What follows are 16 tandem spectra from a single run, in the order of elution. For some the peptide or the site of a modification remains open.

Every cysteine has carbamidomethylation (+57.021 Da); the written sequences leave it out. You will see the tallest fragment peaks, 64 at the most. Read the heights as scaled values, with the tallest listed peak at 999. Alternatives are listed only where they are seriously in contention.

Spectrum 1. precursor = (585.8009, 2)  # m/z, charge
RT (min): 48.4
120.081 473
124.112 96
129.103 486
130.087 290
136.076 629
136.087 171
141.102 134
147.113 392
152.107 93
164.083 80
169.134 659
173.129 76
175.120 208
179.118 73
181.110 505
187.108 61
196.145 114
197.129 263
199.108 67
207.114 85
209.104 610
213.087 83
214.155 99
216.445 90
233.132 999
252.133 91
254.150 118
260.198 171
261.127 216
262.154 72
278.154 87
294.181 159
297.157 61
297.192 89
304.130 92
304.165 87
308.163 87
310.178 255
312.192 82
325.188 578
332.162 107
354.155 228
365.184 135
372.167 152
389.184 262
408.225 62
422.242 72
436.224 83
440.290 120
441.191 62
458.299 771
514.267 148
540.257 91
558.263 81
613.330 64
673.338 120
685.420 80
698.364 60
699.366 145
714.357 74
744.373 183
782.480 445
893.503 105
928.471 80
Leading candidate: HAYSVVGFYK
Reliability: very high
Could also be: nothing close
Mods: none
Protein's organism: Proteus mirabilis
Annotation:
120.081 473 immonium F
124.112 96 n/a
129.103 486 y1-18
130.087 290 y1-17
136.076 629 immonium Y
136.087 171 n/a
141.102 134 n/a
147.113 392 y1
152.107 93 n/a
164.083 80 n/a
169.134 659 n/a
173.129 76 n/a
175.120 208 n/a
179.118 73 n/a
181.110 505 a2
187.108 61 n/a
196.145 114 n/a
197.129 263 n/a
199.108 67 n/a
207.114 85 n/a
209.104 610 b2
213.087 83 n/a
214.155 99 n/a
216.445 90 n/a
233.132 999 n/a
252.133 91 n/a
254.150 118 n/a
260.198 171 n/a
261.127 216 n/a
262.154 72 n/a
278.154 87 n/a
294.181 159 n/a
297.157 61 n/a
297.192 89 n/a
304.130 92 n/a
304.165 87 VGF internal
308.163 87 n/a
310.178 255 y2
312.192 82 n/a
325.188 578 n/a
332.162 107 n/a
354.155 228 b3-18
365.184 135 n/a
372.167 152 b3
389.184 262 n/a
408.225 62 n/a
422.242 72 n/a
436.224 83 n/a
440.290 120 n/a
441.191 62 b4-18
458.299 771 n/a
514.267 148 y4
540.257 91 b5-18
558.263 81 b5
613.330 64 y5
673.338 120 n/a
685.420 80 n/a
698.364 60 n/a
699.366 145 n/a
714.357 74 b7
744.373 183 n/a
782.480 445 n/a
893.503 105 n/a
928.471 80 n/a

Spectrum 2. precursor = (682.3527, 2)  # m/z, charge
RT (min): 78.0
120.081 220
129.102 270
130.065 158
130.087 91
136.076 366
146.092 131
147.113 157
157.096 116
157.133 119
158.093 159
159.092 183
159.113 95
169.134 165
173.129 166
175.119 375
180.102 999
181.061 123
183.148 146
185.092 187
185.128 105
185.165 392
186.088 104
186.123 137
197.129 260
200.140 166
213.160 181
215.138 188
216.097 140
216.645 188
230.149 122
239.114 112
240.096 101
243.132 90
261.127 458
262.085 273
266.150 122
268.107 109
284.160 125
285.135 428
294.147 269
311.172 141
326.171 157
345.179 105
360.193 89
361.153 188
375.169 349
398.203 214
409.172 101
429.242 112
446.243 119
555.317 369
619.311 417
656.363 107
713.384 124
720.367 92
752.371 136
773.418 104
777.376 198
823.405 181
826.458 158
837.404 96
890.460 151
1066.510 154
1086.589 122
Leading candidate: IM[+15.9949]NVLGTPIDM[+15.9949]K
Reliability: very high
Could also be: nothing close
Mods: oxidation on M2 and oxidation on M11
Protein's organism: Proteus mirabilis
Annotation:
120.081 220 n/a
129.102 270 y1-18
130.065 158 n/a
130.087 91 y1-17
136.076 366 n/a
146.092 131 n/a
147.113 157 y1
157.096 116 n/a
157.133 119 n/a
158.093 159 n/a
159.092 183 n/a
159.113 95 n/a
169.134 165 n/a
173.129 166 n/a
175.119 375 n/a
180.102 999 n/a
181.061 123 n/a
183.148 146 n/a
185.092 187 n/a
185.128 105 n/a
185.165 392 n/a
186.088 104 n/a
186.123 137 n/a
197.129 260 b2-64
200.140 166 n/a
213.160 181 n/a
215.138 188 n/a
216.097 140 n/a
216.645 188 n/a
230.149 122 y2-64
239.114 112 n/a
240.096 101 n/a
243.132 90 n/a
261.127 458 b2
262.085 273 n/a
266.150 122 n/a
268.107 109 n/a
284.160 125 n/a
285.135 428 n/a
294.147 269 y2
311.172 141 b3-64
326.171 157 n/a
345.179 105 n/a
360.193 89 n/a
361.153 188 n/a
375.169 349 b3
398.203 214 n/a
409.172 101 y3
429.242 112 n/a
446.243 119 n/a
555.317 369 y5-64
619.311 417 y5
656.363 107 y6-64
713.384 124 y7-64
720.367 92 y6
752.371 136 n/a
773.418 104 n/a
777.376 198 y7
823.405 181 n/a
826.458 158 n/a
837.404 96 n/a
890.460 151 y8
1066.510 154 n/a
1086.589 122 n/a

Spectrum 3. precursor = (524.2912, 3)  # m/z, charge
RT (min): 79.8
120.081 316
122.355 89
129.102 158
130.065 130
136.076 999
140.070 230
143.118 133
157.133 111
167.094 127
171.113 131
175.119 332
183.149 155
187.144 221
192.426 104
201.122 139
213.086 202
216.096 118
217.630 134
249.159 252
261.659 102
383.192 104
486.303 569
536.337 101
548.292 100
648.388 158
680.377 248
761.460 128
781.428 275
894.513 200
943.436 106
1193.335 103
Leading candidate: ETLGLYLTGHPITR
Reliability: high
Could also be: nothing close
Mods: none
Protein's organism: Proteus mirabilis
Annotation:
120.081 316 n/a
122.355 89 n/a
129.102 158 n/a
130.065 130 n/a
136.076 999 immonium Y
140.070 230 n/a
143.118 133 LG-28 internal
157.133 111 n/a
167.094 127 n/a
171.113 131 LG internal
175.119 332 y1
183.149 155 n/a
187.144 221 n/a
192.426 104 n/a
201.122 139 n/a
213.086 202 b2-18
216.096 118 n/a
217.630 134 n/a
249.159 252 n/a
261.659 102 n/a
383.192 104 b4-18
486.303 569 y4
536.337 101 n/a
548.292 100 n/a
648.388 158 n/a
680.377 248 y6
761.460 128 n/a
781.428 275 y7
894.513 200 y8
943.436 106 n/a
1193.335 103 n/a

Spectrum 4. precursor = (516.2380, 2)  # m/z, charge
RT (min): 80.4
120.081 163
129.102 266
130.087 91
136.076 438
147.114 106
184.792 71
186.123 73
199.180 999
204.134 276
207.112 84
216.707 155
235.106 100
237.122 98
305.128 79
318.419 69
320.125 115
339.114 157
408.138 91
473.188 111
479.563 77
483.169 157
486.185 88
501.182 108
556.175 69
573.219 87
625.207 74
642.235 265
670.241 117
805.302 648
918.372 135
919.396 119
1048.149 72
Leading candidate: not identified

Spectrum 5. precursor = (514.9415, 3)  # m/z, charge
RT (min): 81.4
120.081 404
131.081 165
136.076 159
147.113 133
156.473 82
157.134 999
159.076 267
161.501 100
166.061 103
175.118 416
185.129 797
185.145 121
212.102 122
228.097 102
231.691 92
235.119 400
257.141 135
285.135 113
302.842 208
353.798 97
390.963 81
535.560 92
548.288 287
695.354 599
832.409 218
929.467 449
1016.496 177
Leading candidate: IALASASPHFMLER
Reliability: very high
Could also be: nothing close
Mods: none
Protein's organism: Proteus mirabilis
Annotation:
120.081 404 immonium F
131.081 165 AS-28 internal
136.076 159 n/a
147.113 133 n/a
156.473 82 n/a
157.134 999 a2
159.076 267 AS internal
161.501 100 n/a
166.061 103 n/a
175.118 416 y1
185.129 797 b2
185.145 121 n/a
212.102 122 n/a
228.097 102 n/a
231.691 92 n/a
235.119 400 PH internal
257.141 135 HF-28 internal
285.135 113 HF internal
302.842 208 n/a
353.798 97 n/a
390.963 81 n/a
535.560 92 n/a
548.288 287 y4
695.354 599 y5
832.409 218 y6
929.467 449 y7
1016.496 177 y8

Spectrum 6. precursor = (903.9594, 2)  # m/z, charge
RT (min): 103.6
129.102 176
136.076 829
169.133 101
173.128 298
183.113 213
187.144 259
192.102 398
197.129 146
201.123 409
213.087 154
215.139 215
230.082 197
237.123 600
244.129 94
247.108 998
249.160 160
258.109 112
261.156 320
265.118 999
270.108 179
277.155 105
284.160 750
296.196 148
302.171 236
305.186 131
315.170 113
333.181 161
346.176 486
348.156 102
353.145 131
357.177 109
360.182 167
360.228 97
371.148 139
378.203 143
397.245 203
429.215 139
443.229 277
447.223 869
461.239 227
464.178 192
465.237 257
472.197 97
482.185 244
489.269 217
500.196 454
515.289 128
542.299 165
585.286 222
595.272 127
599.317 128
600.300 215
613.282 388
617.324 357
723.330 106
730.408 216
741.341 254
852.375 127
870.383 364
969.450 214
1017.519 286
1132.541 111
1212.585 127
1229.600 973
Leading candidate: YTVTLPDGTEIQEVNK
Reliability: very high
Could also be: nothing close
Mods: none
Protein's organism: Proteus mirabilis
Annotation:
129.102 176 y1-18
136.076 829 immonium Y
169.133 101 n/a
173.128 298 TV-28 internal
183.113 213 TV-18 internal
187.144 259 TL-28 internal
192.102 398 n/a
197.129 146 TL-18 internal
201.123 409 TV internal
213.087 154 PD internal
215.139 215 TL internal
230.082 197 n/a
237.123 600 a2
244.129 94 y2-17
247.108 998 b2-18
249.160 160 n/a
258.109 112 QE internal
261.156 320 y2
265.118 999 b2
270.108 179 PDG internal
277.155 105 n/a
284.160 750 TVT-18 internal
296.196 148 n/a
302.171 236 TVT internal
305.186 131 n/a
315.170 113 n/a
333.181 161 n/a
346.176 486 b3-18
348.156 102 n/a
353.145 131 n/a
357.177 109 QEV internal
360.182 167 n/a
360.228 97 y3
371.148 139 n/a
378.203 143 n/a
397.245 203 n/a
429.215 139 n/a
443.229 277 n/a
447.223 869 b4-18
461.239 227 n/a
464.178 192 n/a
465.237 257 b4
472.197 97 n/a
482.185 244 n/a
489.269 217 y4
500.196 454 PDGTE internal
515.289 128 n/a
542.299 165 n/a
585.286 222 n/a
595.272 127 n/a
599.317 128 y5-18
600.300 215 y5-17
613.282 388 PDGTEI internal
617.324 357 y5
723.330 106 n/a
730.408 216 y6
741.341 254 n/a
852.375 127 n/a
870.383 364 n/a
969.450 214 n/a
1017.519 286 y9
1132.541 111 y10
1212.585 127 n/a
1229.600 973 y11

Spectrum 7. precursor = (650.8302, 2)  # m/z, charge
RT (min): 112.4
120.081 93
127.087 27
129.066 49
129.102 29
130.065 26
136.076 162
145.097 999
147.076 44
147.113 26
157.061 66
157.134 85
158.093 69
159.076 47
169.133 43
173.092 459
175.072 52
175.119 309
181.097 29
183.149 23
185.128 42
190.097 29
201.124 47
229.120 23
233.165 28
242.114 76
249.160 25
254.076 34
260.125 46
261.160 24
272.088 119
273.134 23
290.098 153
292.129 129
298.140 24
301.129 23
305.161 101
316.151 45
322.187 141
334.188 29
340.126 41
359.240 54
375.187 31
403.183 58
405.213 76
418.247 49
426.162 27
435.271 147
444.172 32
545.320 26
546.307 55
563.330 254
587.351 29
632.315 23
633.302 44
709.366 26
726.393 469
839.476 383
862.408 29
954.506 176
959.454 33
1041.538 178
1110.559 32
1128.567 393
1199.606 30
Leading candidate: TASSDLYQLFR
Reliability: very high
Could also be: nothing close
Mods: none
Protein's organism: Proteus mirabilis
Annotation:
120.081 93 immonium F
127.087 27 n/a
129.066 49 n/a
129.102 29 n/a
130.065 26 n/a
136.076 162 immonium Y
145.097 999 a2
147.076 44 SS-28 internal
147.113 26 n/a
157.061 66 SS-18 internal
157.134 85 n/a
158.093 69 y1-17
159.076 47 AS internal
169.133 43 n/a
173.092 459 b2
175.072 52 SS internal
175.119 309 y1
181.097 29 n/a
183.149 23 n/a
185.128 42 n/a
190.097 29 n/a
201.124 47 DL-28 internal
229.120 23 DL internal
233.165 28 LF-28 internal
242.114 76 b3-18
249.160 25 n/a
254.076 34 n/a
260.125 46 b3
261.160 24 LF internal
272.088 119 SSD-18 internal
273.134 23 n/a
290.098 153 SSD internal
292.129 129 YQ internal
298.140 24 SDL-18 internal
301.129 23 n/a
305.161 101 y2-17
316.151 45 SDL internal
322.187 141 y2
334.188 29 n/a
340.126 41 n/a
359.240 54 n/a
375.187 31 n/a
403.183 58 SSDL internal
405.213 76 LYQ internal
418.247 49 y3-17
426.162 27 n/a
435.271 147 y3
444.172 32 b5-18
545.320 26 y4-18
546.307 55 y4-17
563.330 254 y4
587.351 29 n/a
632.315 23 n/a
633.302 44 n/a
709.366 26 y5-17
726.393 469 y5
839.476 383 y6
862.408 29 n/a
954.506 176 y7
959.454 33 n/a
1041.538 178 y8
1110.559 32 y9-18
1128.567 393 y9
1199.606 30 y10

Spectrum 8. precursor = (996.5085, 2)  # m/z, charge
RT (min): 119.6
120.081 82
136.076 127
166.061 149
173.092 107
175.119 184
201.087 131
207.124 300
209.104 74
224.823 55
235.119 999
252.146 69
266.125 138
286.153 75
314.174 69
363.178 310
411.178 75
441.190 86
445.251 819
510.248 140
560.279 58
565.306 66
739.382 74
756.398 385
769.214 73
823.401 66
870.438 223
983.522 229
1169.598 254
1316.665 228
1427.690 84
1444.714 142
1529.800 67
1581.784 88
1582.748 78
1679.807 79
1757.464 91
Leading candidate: EAIPHQFWLNPVDAAQR
Reliability: very high
Could also be: nothing close
Mods: none
Protein's organism: Proteus mirabilis
Annotation:
120.081 82 immonium F
136.076 127 n/a
166.061 149 n/a
173.092 107 a2
175.119 184 y1
201.087 131 b2
207.124 300 PH-28 internal
209.104 74 n/a
224.823 55 n/a
235.119 999 PH internal
252.146 69 n/a
266.125 138 HQ internal
286.153 75 y2-17
314.174 69 b3
363.178 310 PHQ internal
411.178 75 n/a
441.190 86 n/a
445.251 819 y4
510.248 140 n/a
560.279 58 y5
565.306 66 n/a
739.382 74 y7-17
756.398 385 y7
769.214 73 n/a
823.401 66 b7
870.438 223 y8
983.522 229 y9
1169.598 254 y10
1316.665 228 y11
1427.690 84 y12-17
1444.714 142 y12
1529.800 67 n/a
1581.784 88 y13
1582.748 78 n/a
1679.807 79 n/a
1757.464 91 n/a

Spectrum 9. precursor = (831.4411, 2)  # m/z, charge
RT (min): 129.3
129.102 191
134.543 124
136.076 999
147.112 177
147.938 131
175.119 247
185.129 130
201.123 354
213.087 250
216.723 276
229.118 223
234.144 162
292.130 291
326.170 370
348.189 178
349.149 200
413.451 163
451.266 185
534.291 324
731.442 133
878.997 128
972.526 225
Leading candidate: EVYQGLPDLISVNSK
Reliability: high
Could also be: nothing close
Mods: none
Protein's organism: Proteus mirabilis
Annotation:
129.102 191 y1-18
134.543 124 n/a
136.076 999 immonium Y
147.112 177 y1
147.938 131 n/a
175.119 247 n/a
185.129 130 n/a
201.123 354 a2
213.087 250 PD internal
216.723 276 n/a
229.118 223 b2
234.144 162 y2
292.130 291 YQ internal
326.170 370 LPD internal
348.189 178 y3
349.149 200 YQG internal
413.451 163 n/a
451.266 185 n/a
534.291 324 y5
731.442 133 n/a
878.997 128 n/a
972.526 225 y9

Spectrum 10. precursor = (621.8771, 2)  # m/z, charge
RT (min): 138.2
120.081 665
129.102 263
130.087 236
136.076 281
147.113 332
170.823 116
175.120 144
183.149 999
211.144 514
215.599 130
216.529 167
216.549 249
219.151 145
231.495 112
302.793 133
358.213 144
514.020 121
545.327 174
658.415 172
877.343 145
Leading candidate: none found

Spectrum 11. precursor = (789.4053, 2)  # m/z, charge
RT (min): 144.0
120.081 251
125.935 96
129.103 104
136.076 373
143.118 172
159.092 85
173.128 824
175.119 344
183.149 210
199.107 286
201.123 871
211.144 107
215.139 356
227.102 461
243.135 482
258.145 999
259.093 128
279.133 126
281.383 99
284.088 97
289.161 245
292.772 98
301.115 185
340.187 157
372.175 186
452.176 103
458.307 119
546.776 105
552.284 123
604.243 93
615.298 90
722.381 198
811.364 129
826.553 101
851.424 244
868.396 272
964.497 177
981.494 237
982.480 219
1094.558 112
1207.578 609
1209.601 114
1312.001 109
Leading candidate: SLGLPELGYMVENR
Reliability: very high
Could also be: nothing close
Mods: none
Protein's organism: Proteus mirabilis
Annotation:
120.081 251 n/a
125.935 96 n/a
129.103 104 n/a
136.076 373 immonium Y
143.118 172 n/a
159.092 85 n/a
173.128 824 a2
175.119 344 y1
183.149 210 LP-28 internal
199.107 286 PE-28 internal
201.123 871 b2
211.144 107 LP internal
215.139 356 EL-28 internal
227.102 461 PE internal
243.135 482 EL internal
258.145 999 b3
259.093 128 n/a
279.133 126 n/a
281.383 99 n/a
284.088 97 n/a
289.161 245 y2
292.772 98 n/a
301.115 185 n/a
340.187 157 LPE internal
372.175 186 n/a
452.176 103 n/a
458.307 119 n/a
546.776 105 n/a
552.284 123 n/a
604.243 93 n/a
615.298 90 n/a
722.381 198 n/a
811.364 129 n/a
826.553 101 n/a
851.424 244 n/a
868.396 272 y7
964.497 177 n/a
981.494 237 n/a
982.480 219 n/a
1094.558 112 n/a
1207.578 609 y10
1209.601 114 n/a
1312.001 109 n/a

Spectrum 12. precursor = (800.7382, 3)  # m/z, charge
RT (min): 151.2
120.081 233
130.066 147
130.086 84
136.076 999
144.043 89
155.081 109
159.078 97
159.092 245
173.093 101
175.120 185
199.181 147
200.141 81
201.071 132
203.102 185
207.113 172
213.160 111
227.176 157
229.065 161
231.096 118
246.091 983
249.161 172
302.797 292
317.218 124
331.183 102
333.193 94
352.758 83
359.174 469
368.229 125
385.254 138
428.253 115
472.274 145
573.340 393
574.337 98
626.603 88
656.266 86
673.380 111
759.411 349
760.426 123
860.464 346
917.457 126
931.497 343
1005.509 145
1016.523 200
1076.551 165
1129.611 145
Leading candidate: TEPGPHFGLGLEAYATWTSPIR
Reliability: high
Could also be: nothing close
Mods: none
Protein's organism: Proteus mirabilis
Annotation:
120.081 233 immonium F
130.066 147 n/a
130.086 84 n/a
136.076 999 immonium Y
144.043 89 n/a
155.081 109 PG internal
159.078 97 n/a
159.092 245 immonium W
173.093 101 AT internal
175.120 185 y1
199.181 147 n/a
200.141 81 n/a
201.071 132 n/a
203.102 185 a2
207.113 172 n/a
213.160 111 n/a
227.176 157 n/a
229.065 161 n/a
231.096 118 b2
246.091 983 n/a
249.161 172 n/a
302.797 292 n/a
317.218 124 n/a
331.183 102 n/a
333.193 94 n/a
352.758 83 n/a
359.174 469 n/a
368.229 125 y3-17
385.254 138 y3
428.253 115 n/a
472.274 145 n/a
573.340 393 y5
574.337 98 n/a
626.603 88 n/a
656.266 86 n/a
673.380 111 n/a
759.411 349 y6
760.426 123 n/a
860.464 346 y7
917.457 126 n/a
931.497 343 y8
1005.509 145 n/a
1016.523 200 n/a
1076.551 165 y9-18
1129.611 145 n/a
Apparently also in the isolation window: MNILLVEDDLQLGK (2+), giving b2 246.091, y3 317.218, b3 359.174, y8 917.457, y9 1016.523, y10 1129.611

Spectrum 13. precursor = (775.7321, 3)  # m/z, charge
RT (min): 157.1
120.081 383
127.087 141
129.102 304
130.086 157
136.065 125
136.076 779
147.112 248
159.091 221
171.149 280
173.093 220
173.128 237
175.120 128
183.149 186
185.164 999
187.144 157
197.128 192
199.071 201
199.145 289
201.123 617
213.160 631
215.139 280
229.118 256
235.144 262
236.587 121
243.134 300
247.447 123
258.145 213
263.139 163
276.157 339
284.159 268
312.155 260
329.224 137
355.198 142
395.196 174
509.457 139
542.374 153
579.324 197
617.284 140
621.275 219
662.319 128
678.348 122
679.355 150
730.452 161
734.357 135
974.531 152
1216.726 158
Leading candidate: VLESLTAALQEDAHLLTEDEK
Reliability: high
Could also be: nothing close
Mods: none
Protein's organism: Proteus mirabilis
Annotation:
120.081 383 n/a
127.087 141 n/a
129.102 304 y1-18
130.086 157 y1-17
136.065 125 n/a
136.076 779 n/a
147.112 248 y1
159.091 221 n/a
171.149 280 n/a
173.093 220 n/a
173.128 237 n/a
175.120 128 n/a
183.149 186 n/a
185.164 999 a2
187.144 157 n/a
197.128 192 n/a
199.071 201 n/a
199.145 289 n/a
201.123 617 n/a
213.160 631 b2
215.139 280 n/a
229.118 256 n/a
235.144 262 n/a
236.587 121 n/a
243.134 300 n/a
247.447 123 n/a
258.145 213 y2-18
263.139 163 n/a
276.157 339 y2
284.159 268 n/a
312.155 260 n/a
329.224 137 n/a
355.198 142 n/a
395.196 174 n/a
509.457 139 n/a
542.374 153 n/a
579.324 197 n/a
617.284 140 n/a
621.275 219 y5
662.319 128 n/a
678.348 122 n/a
679.355 150 n/a
730.452 161 n/a
734.357 135 y6
974.531 152 n/a
1216.726 158 n/a

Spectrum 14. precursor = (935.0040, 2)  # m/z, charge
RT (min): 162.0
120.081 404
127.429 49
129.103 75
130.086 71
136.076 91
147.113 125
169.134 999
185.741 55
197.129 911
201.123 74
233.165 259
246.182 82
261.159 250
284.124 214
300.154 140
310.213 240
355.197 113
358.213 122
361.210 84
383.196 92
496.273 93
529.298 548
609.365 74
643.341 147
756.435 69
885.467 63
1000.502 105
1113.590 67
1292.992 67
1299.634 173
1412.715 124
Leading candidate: FLPVIGELDELNPADVK
Reliability: very high
Could also be: nothing close
Mods: none
Protein's organism: Proteus mirabilis
Annotation:
120.081 404 immonium F
127.429 49 n/a
129.103 75 y1-18
130.086 71 y1-17
136.076 91 n/a
147.113 125 y1
169.134 999 PV-28 internal
185.741 55 n/a
197.129 911 PV internal
201.123 74 n/a
233.165 259 a2
246.182 82 y2
261.159 250 b2
284.124 214 PAD internal
300.154 140 IGE internal
310.213 240 LPV internal
355.197 113 n/a
358.213 122 b3
361.210 84 y3
383.196 92 PADV internal
496.273 93 n/a
529.298 548 y5
609.365 74 b6-18
643.341 147 y6
756.435 69 b7
885.467 63 y8
1000.502 105 y9
1113.590 67 b10
1292.992 67 n/a
1299.634 173 y12
1412.715 124 y13

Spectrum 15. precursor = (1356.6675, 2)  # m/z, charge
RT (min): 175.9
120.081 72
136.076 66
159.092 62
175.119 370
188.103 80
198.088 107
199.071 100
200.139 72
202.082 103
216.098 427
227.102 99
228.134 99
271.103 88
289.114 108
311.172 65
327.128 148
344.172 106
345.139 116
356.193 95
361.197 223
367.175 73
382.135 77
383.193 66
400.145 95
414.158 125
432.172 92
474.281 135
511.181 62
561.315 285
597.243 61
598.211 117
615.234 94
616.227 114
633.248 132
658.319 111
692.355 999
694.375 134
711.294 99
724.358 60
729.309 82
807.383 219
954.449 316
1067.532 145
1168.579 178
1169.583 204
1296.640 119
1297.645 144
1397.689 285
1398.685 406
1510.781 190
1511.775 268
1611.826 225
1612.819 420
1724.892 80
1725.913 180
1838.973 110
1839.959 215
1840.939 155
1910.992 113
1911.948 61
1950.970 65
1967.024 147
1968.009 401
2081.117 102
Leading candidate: NTESNSLGANLTLTQTIFDMSLWR
Reliability: very high
Could also be: nothing close
Mods: none
Protein's organism: Proteus mirabilis
Annotation:
120.081 72 immonium F
136.076 66 n/a
159.092 62 immonium W
175.119 370 y1
188.103 80 a2
198.088 107 b2-18
199.071 100 b2-17
200.139 72 NL-28 internal
202.082 103 SN internal
216.098 427 b2
227.102 99 n/a
228.134 99 NL internal
271.103 88 SNS-18 internal
289.114 108 SNS internal
311.172 65 n/a
327.128 148 b3-18
344.172 106 y2-17
345.139 116 b3
356.193 95 LGAN internal
361.197 223 y2
367.175 73 n/a
382.135 77 n/a
383.193 66 n/a
400.145 95 n/a
414.158 125 b4-18
432.172 92 b4
474.281 135 y3
511.181 62 n/a
561.315 285 y4
597.243 61 n/a
598.211 117 n/a
615.234 94 b6-18
616.227 114 b6-17
633.248 132 b6
658.319 111 n/a
692.355 999 y5
694.375 134 n/a
711.294 99 n/a
724.358 60 n/a
729.309 82 b7-17
807.383 219 y6
954.449 316 y7
1067.532 145 y8
1168.579 178 y9
1169.583 204 y9 iso1
1296.640 119 y10
1297.645 144 b13-18
1397.689 285 y11
1398.685 406 b14-18
1510.781 190 y12
1511.775 268 y12 iso1
1611.826 225 y13
1612.819 420 y13 iso1
1724.892 80 y14
1725.913 180 n/a
1838.973 110 n/a
1839.959 215 n/a
1840.939 155 n/a
1910.992 113 n/a
1911.948 61 n/a
1950.970 65 n/a
1967.024 147 y17
1968.009 401 n/a
2081.117 102 n/a

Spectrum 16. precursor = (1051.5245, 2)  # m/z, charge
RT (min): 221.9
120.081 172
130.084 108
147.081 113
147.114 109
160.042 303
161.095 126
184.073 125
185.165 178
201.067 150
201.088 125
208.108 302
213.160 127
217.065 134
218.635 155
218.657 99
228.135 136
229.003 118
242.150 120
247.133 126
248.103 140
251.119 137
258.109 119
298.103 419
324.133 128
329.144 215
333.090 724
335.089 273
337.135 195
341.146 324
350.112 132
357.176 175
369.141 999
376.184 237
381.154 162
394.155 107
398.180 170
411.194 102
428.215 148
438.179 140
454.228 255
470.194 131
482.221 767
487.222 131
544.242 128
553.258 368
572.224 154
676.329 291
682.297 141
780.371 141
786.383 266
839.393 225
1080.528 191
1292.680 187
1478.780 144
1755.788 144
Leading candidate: [-17.0265]-QDAAIAEQVIIQYGGSVNDK
Reliability: very high
Could also be: nothing close
Mods: cyclisation to pyroglutamate on the N-terminus
Protein's organism: Proteus mirabilis
Annotation:
120.081 172 n/a
130.084 108 y1-17
147.081 113 n/a
147.114 109 y1
160.042 303 n/a
161.095 126 n/a
184.073 125 n/a
185.165 178 n/a
201.067 150 n/a
201.088 125 n/a
208.108 302 n/a
213.160 127 n/a
217.065 134 n/a
218.635 155 n/a
218.657 99 n/a
228.135 136 n/a
229.003 118 n/a
242.150 120 n/a
247.133 126 n/a
248.103 140 n/a
251.119 137 n/a
258.109 119 DAA internal
298.103 419 b3
324.133 128 n/a
329.144 215 AEQ internal
333.090 724 n/a
335.089 273 n/a
337.135 195 n/a
341.146 324 a4
350.112 132 n/a
357.176 175 EQV internal
369.141 999 b4
376.184 237 y3
381.154 162 n/a
394.155 107 n/a
398.180 170 n/a
411.194 102 n/a
428.215 148 AEQV internal
438.179 140 n/a
454.228 255 a5
470.194 131 n/a
482.221 767 b5
487.222 131 n/a
544.242 128 n/a
553.258 368 b6
572.224 154 n/a
676.329 291 y7
682.297 141 b7
780.371 141 n/a
786.383 266 n/a
839.393 225 y8
1080.528 191 y10
1292.680 187 y12
1478.780 144 n/a
1755.788 144 n/a

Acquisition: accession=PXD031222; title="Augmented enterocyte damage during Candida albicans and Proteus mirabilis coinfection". Species in the dataset: Candida albicans and Proteus mirabilis HI4320. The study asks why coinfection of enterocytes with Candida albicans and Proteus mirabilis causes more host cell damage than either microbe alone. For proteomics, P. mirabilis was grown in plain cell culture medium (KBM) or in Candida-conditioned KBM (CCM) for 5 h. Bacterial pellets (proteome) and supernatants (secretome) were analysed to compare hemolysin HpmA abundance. Pellets were bead-beaten in SDS lysis buffer; supernatants were concentrated on C4 SPE. Proteins were reduced, alkylated, acetone-precipitated and digested with trypsin/LysC. Nano-LC on a 50 cm C18 column, positive ESI, Q Exactive HF data-dependent Top15 HCD, label-free. Conditions of this sample: strain: HI4320; medium: KBM cell culture medium; treatment: none (unconditioned medium); time: 5 h. The digest was prepared with trypsin. Data were collected on Q Exactive HF.